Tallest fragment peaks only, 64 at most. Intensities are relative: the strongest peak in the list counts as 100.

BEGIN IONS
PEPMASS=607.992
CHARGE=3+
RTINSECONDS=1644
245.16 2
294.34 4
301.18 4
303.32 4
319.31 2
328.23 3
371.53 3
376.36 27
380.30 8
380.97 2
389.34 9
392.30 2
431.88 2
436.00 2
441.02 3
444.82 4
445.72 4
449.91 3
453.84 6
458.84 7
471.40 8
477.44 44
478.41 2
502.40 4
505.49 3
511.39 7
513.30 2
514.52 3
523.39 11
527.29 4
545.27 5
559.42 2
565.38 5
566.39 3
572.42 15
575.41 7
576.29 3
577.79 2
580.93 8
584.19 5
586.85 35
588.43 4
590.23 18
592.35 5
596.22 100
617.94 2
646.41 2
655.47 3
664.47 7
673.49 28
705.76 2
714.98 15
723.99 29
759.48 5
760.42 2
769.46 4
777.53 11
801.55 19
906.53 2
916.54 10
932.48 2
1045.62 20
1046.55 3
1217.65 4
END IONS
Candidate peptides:
#1 [+229.1629]-GALTTQDEN[+0.9840]GQTK[+229.1629]: 95%
Modified residues: a TMT 6/10/11-plex tag on the N-terminus, deamidation on N9 and a TMT 6/10/11-plex tag on K13; Calculated mass: 1820.9522 Da; Share of listed intensity explained: 53%; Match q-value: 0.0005; Protein: A-kinase anchor protein 8-like (AKAP8L, Q9ULX6); Residues: 350-362; Protein's organism: Homo sapiens; Precursor neutral mass: 1820.954 Da
What each peak is: 376.36 [y1], 477.44 [y2], 303.32 [y3^2], 777.53 [y5], 389.34 [y5^2], 906.53 [y6], 453.84 [y6^2], 511.39 [y7^2], 575.41 [y8^2], 471.40 [b3], 572.42 [b4], 673.49 [b5], 801.55 [b6], 916.54 [b7], 458.84 [b7^2], 1045.62 [b8], 523.39 [b8^2], 580.93 [b9^2], 1217.65 [b10], 588.43 [y3-NH3], 655.47 [b5-H2O], 392.30 [b6-H2O^2], 714.98 [b12-H2O^2], 723.99 [b12^2 or y11-H2O^2], 478.41 [y2 isotope], 1046.55 [b8 isotope]

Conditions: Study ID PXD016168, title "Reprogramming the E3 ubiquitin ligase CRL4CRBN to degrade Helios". Species of origin: Homo sapiens. Sample details: run type: fraction series; strain: Jurkat; material: cells; health: T-cell acute lymphoblastic leukemia cell line; time: 4 hours; tmt channels: vehicle (DMSO) x3, ALV1 1 µM, ALV2 1 µM; fraction: 15. Proteolytic enzyme: trypsin. Measured on Orbitrap Fusion Lumos (CID). Low-resolution MS/MS; allow 0.5 m/z on fragment masses.